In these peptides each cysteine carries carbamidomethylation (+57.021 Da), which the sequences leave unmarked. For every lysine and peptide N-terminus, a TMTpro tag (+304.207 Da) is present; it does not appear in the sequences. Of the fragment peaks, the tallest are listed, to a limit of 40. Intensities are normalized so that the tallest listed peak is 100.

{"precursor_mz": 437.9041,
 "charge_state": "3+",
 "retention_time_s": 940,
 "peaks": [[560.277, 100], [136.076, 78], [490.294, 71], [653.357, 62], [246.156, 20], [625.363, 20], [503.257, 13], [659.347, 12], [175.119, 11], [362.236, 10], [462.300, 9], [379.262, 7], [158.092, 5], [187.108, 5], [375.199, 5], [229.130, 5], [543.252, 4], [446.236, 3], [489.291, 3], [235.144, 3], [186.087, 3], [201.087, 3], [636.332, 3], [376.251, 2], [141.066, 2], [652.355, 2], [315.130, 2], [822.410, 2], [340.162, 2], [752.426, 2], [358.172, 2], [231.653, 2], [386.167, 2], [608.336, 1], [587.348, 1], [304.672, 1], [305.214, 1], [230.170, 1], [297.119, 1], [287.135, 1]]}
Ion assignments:
  175.119 y1
  246.156 y2
  375.199 y3
  446.236 y4
  503.257 y5
  560.277 y6
  659.347 y7
  822.410 y8
  362.236 b1
  490.294 b2
  653.357 b3
  752.426 b4
  158.092 y1-NH3
  229.130 y2-NH3
  358.172 y3-NH3
  543.252 y6-NH3
  636.332 b3-NH3
  462.300 a2
  625.363 a3
  186.087 internal-GGA
  201.087 internal-AE
  315.130 internal-GGAE
  136.076 imm. Y
  305.214 tag ion
Interpretation: GQYVGGAEAR (very strong)
Modifications: only the fixed ones; Backbone bonds with an ion: 9 of 9; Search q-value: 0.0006; Protein match: Streptavidin (P22629); Residues: 118-127; Neutral mass: 1310.690 Da; Termini: one end was not made by the enzyme

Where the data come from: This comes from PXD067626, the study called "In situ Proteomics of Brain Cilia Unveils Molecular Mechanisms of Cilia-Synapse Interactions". Source organism: Mus musculus. Sample details: extract: streptavidin-enriched biotinylated proteins; fraction: fraction 3. enzyme=trypsin. Acquired with HCD fragmentation.